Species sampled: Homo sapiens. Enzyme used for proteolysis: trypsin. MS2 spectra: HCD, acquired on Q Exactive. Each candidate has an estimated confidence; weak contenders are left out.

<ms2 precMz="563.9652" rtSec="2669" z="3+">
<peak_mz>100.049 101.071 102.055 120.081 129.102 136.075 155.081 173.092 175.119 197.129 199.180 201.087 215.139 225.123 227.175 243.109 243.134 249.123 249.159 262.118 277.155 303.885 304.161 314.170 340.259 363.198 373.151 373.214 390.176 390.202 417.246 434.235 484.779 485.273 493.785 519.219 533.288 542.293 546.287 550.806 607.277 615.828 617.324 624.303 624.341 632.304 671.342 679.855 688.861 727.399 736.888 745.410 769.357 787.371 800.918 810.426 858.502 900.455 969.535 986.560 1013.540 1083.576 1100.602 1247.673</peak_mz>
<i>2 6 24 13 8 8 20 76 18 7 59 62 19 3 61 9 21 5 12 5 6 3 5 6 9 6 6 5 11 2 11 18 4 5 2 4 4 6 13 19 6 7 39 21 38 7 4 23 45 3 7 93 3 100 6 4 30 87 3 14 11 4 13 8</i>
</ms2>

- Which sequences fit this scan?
  AQ(+0.98)LEFNQIKAEIER - confident, 98%

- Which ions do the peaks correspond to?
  [(175.119, "y1"), (304.161, "y2"), (417.246, "y3"), (546.287, "y4"), (617.324, "y5"), (373.214, "y6^2"), (858.502, "y7"), (986.560, "y8"), (493.785, "y8^2"), (1100.602, "y9"), (550.806, "y9^2"), (1247.673, "y10"), (624.341, "y10^2"), (688.861, "y11^2"), (201.087, "b2"), (314.170, "b3"), (969.535, "y8-17"), (484.779, "y8-18^2"), (485.273, "y8-17^2"), (1083.576, "y9-17"), (542.293, "y9-17^2"), (615.828, "y10-17^2"), (679.855, "y11-18^2"), (736.888, "y12-17^2"), (800.918, "y13-18^2"), (173.092, "a2"), (215.139, "internal Q(+0.98)L-28"), (243.109, "internal NQ"), (243.134, "internal Q(+0.98)L"), (262.118, "internal FN"), (390.176, "internal FNQ"), (390.202, "internal LEF"), (519.219, "internal EFNQ"), (101.071, "imm(Q)"), (102.055, "imm(E)"), (120.081, "imm(F)")]

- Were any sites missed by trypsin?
  1, namely after K9.

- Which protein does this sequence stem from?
  Myosin-6 (MYH6, P13533), residues 1563 to 1576; it is shared, with other genes numbering 1.